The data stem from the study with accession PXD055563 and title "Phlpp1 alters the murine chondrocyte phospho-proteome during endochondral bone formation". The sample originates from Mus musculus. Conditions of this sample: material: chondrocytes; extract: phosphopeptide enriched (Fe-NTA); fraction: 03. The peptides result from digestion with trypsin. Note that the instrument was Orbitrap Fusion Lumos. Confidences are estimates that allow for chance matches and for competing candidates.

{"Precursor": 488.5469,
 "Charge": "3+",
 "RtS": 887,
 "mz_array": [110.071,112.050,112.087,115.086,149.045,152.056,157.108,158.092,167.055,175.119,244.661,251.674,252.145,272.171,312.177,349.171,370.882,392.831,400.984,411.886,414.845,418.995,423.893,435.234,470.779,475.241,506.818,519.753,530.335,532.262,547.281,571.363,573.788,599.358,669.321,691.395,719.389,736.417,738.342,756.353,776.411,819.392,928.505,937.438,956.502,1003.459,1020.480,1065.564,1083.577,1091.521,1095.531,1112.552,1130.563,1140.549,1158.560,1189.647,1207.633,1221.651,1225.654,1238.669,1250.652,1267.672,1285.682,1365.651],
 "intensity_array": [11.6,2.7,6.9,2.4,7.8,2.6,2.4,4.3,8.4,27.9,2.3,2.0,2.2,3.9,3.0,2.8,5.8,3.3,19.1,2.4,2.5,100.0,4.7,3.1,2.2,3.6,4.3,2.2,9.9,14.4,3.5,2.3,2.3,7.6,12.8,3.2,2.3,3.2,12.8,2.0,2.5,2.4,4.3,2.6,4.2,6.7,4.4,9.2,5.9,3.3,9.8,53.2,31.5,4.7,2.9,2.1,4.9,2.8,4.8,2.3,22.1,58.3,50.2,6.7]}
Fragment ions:
mz,ion
110.071,imm. H
112.087,imm. R-17
157.108,y1-18
158.092,y1-17
175.119,y1
312.177,y2
349.171,b3-98^2
475.241,y3
530.335,b2-98
532.262,y4
669.321,y5
738.342,y6-98
Top candidate: (tmtpro)-S(ph)RS(ph)HGYHR
Confidence: near certain
Lower-ranked matches: none close
Calculated mass: 1462.6193 Da
Bonds covered: 5 of 7
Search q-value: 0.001
Protein: E3 ubiquitin-protein ligase RBBP6 (Rbbp6, P97868)
Position in protein: 749-756
Taxon: Mus musculus
Residues the ladder does not order: S1-S3